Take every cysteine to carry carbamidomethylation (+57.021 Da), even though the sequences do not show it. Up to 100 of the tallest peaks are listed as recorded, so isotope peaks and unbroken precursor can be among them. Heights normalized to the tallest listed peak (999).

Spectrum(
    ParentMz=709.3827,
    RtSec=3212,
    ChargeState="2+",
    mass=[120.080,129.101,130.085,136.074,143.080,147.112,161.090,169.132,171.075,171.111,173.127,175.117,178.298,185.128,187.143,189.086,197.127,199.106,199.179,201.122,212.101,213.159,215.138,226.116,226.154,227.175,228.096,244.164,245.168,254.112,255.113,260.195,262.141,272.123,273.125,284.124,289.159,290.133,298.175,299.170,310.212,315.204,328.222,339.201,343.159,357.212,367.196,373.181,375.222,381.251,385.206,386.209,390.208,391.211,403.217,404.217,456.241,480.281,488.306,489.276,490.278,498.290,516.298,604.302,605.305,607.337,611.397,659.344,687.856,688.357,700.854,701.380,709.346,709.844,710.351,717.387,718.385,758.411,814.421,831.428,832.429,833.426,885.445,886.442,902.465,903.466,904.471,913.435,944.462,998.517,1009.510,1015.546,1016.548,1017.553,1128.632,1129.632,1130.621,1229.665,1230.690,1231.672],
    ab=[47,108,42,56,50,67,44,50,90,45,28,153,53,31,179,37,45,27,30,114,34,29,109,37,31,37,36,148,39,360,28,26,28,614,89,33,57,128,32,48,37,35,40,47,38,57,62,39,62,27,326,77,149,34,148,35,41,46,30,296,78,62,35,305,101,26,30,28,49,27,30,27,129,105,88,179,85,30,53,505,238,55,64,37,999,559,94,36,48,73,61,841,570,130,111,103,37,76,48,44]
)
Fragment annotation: a2 (161.09) | b2-H2O (171.08) | int. VT-CO (173.13) | y1 (175.12) | int. LA (185.13) | int. TI-CO (187.14) | b2 (189.09) | int. TI-H2O (197.13) | int. IL-CO (199.18) | int. VT (201.12) | int. TI (215.14) | int. IL (227.18) | a3 (262.14) | b3-H2O (272.12) | b3-H2O M+1 (273.13) | y2 (289.16) | b3 (290.13) | int. LAN (299.17) | int. TIL-H2O (310.21) | int. TIL (328.22) | int. NID (343.16) | y3-NH3 (373.18) | a4 (375.22) | b4-H2O (385.21) | b4-H2O M+1 (386.21) | y3 (390.21) | y3 M+1 (391.21) | b4 (403.22) | b4 M+1 (404.22) | a5 (488.31) | y4 (489.28) | y4 M+1 (490.28) | b5-H2O (498.29) | b5 (516.30) | y5 (604.30) | y5 M+1 (605.31) | b7 (701.38) | y6 (717.39) | y6 M+1 (718.39) | y7 (831.43) | y7 M+1 (832.43) | y7 M+2 (833.43) | y8-NH3 (885.45) | y8-NH3 M+1 (886.44) | y8 (902.47) | y8 M+1 (903.47) | y8 M+2 (904.47) | y9-NH3 (998.52) | y9 (1015.55) | y9 M+1 (1016.55) | y9 M+2 (1017.55) | y10 (1128.63) | y10 M+1 (1129.63)
Peptide: STTILANIDVTNR (high, 99%)
Mods: none; Molecular formula: C59H104N18O22; Calculated monoisotopic mass: 1416.7573 Da; Error: -4.5 ppm; Bond coverage: 11 of 12; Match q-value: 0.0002; Precursor neutral mass: 1416.751 Da; Order not shown by the fragments: S1-T2

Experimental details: Sample source (organism): Methanococcus maripaludis. The sample: material: Strep-Tactin affinity-purified protein complexes. Proteins were proteolysed with trypsin. Acquisition was done on Orbitrap Fusion Lumos.